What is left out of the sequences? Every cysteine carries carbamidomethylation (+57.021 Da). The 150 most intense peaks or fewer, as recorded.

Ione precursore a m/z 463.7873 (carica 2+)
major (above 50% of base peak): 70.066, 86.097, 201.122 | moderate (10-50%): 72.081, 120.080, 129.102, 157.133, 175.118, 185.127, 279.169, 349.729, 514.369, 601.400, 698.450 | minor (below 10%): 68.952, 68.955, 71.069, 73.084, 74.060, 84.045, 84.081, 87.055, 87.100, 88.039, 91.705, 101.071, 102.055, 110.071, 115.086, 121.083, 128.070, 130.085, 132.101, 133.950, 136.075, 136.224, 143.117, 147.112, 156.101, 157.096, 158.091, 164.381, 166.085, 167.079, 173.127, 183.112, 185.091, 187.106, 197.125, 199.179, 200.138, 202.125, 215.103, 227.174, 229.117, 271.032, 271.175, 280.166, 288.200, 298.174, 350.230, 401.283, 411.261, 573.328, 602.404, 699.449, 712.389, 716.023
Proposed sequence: DIPSLLIR
Estimated confidence: 99%
Modifications: none | Formula: C42H75N11O12 | Error: +0.4 ppm | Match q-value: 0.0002 | Protein: HSF-type DNA-binding domain-containing protein (PTTT1_LOCUS31427, A0A8J9T8X4) | Protein's organism: Phaeodactylum tricornutum | Observed mass: 925.560 Da | Residues the ladder does not order: D1-I2
Marked peaks:
| m/z | ion |
|---|---|
| 70.066 | immonium P |
| 71.069 | immonium P isotope |
| 86.097 | immonium L/I |
| 87.100 | immonium L/I isotope |
| 88.039 | a1 |
| 157.096 | int PS-CO |
| 158.091 | y1-NH3 |
| 167.079 | int PS-H2O |
| 175.118 | y1 |
| 185.091 | int PS |
| 199.179 | int LL-CO |
| 201.122 | a2 |
| 202.125 | a2 isotope |
| 227.174 | int LL |
| 229.117 | b2 |
| 271.175 | y2-NH3 |
| 288.200 | y2 |
| 298.174 | a3 |
| 349.729 | y6++ |
| 350.230 | y6++ isotope |
| 401.283 | y3 |
| 411.261 | int IPSL |
| 514.369 | y4 |
| 601.400 | y5 |
| 602.404 | y5 isotope |
| 698.450 | y6 |
| 699.449 | y6 isotope |

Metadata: Sample species: Phaeodactylum tricornutum. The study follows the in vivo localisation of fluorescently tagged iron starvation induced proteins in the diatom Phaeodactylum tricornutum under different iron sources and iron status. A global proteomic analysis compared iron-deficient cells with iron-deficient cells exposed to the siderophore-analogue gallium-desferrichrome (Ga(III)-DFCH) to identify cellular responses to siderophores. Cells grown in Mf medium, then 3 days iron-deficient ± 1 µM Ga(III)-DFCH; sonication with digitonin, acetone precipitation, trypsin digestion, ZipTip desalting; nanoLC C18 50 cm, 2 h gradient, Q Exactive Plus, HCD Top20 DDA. The sample was digested using trypsin. For these measurements the instrument was Q Exactive Plus.